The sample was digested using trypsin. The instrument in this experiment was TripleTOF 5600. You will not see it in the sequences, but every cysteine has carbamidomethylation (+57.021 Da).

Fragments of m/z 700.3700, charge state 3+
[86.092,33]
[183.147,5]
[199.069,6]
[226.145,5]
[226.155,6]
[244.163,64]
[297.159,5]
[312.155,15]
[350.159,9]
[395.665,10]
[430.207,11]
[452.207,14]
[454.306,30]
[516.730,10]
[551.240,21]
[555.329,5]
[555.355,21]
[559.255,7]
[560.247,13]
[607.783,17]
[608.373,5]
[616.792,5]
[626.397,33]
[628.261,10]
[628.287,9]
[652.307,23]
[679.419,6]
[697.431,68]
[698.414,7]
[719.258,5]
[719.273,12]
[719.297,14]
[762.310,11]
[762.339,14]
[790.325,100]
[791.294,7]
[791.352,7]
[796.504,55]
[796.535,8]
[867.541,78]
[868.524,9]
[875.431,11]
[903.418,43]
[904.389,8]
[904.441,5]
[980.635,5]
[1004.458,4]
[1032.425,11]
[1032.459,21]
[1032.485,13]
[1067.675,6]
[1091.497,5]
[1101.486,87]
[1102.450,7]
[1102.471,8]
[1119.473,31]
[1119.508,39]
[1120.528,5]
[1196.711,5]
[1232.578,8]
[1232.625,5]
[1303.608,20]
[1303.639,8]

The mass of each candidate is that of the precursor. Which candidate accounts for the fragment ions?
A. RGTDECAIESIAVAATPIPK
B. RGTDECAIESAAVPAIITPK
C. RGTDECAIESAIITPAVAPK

A, namely RGTDECAIESIAVAATPIPK.

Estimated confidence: 0.99
Assigned peaks:
m/z 226.155: y2-H2O
m/z 244.163: y2
m/z 395.665: b7++
m/z 430.207: b4
m/z 452.207: b8++
m/z 454.306: y4
m/z 516.730: b9++
m/z 551.240: b10-H2O++
m/z 555.355: y5
m/z 559.255: b5
m/z 560.247: b10++
m/z 607.783: b11-H2O++
m/z 608.373: y6-H2O
m/z 616.792: b11++
m/z 626.397: y6
m/z 652.307: b12++
m/z 679.419: y7-H2O
m/z 697.431: y7
m/z 719.273: b6
m/z 790.325: b7
m/z 796.504: y8
m/z 867.541: y9
m/z 903.418: b8
m/z 980.635: y10
m/z 1004.458: a9
m/z 1032.459: b9
m/z 1067.675: y11
m/z 1091.497: a10
m/z 1101.486: b10-H2O
m/z 1102.450: b10-NH3
m/z 1119.473: b10
m/z 1196.711: y12
m/z 1232.578: b11
m/z 1303.608: b12